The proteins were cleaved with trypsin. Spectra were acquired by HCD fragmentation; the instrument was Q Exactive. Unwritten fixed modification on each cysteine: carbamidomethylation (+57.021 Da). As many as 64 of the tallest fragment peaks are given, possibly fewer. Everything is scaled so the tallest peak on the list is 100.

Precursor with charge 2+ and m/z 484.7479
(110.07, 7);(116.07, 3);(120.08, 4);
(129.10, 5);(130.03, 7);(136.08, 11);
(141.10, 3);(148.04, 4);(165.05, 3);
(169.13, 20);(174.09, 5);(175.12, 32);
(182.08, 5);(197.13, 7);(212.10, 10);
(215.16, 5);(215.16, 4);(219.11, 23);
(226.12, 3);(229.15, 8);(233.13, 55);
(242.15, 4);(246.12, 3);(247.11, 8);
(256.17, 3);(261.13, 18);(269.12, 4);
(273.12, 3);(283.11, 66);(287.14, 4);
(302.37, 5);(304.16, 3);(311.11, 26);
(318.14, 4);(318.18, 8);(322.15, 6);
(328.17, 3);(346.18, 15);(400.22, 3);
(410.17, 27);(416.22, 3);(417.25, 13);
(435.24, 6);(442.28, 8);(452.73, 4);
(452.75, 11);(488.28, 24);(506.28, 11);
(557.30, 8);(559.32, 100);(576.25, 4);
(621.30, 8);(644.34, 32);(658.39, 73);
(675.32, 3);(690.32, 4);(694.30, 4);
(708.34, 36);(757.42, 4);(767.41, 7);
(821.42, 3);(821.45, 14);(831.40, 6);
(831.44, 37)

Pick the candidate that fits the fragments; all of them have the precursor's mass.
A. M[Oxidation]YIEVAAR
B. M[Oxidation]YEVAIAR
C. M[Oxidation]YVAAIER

The answer is C, M[Oxidation]YVAAIER. Matched b and y ions by option: 4 for A, 4 for B and 9 for C.

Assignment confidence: near certain
Assigned peaks: 175.12 [y_1 +R]; 304.16 [y_2 +E]; 417.25 [y_3 +I]; 488.28 [y_4 +A]; 559.32 [y_5 +A]; 658.39 [y_6 +V]; 821.45 [y_7 +Y]; 311.11 [b_2 +M[Oxidation]Y]; 410.17 [b_3 +V]; 287.14 [y_2-NH3]; 400.22 [y_3-NH3]; 247.11 [b_2-CH4SO]; 346.18 [b_3-CH4SO]; 283.11 [a_2]; 452.75 [p-CH4SO++]; 242.15 [int. VAA]; 256.17 [int. AAI]; 136.08 [imm. Y]
Probable co-eluting peptide: M[Oxidation]LSDALM[Oxidation]R, 2+, precursor 484.73. Ions: 261.13 [b_2]; 322.15 [y_2]; 435.24 [y_3]; 506.28 [y_4]; 621.30 [y_5]; 708.34 [y_6]; 821.42 [y_7]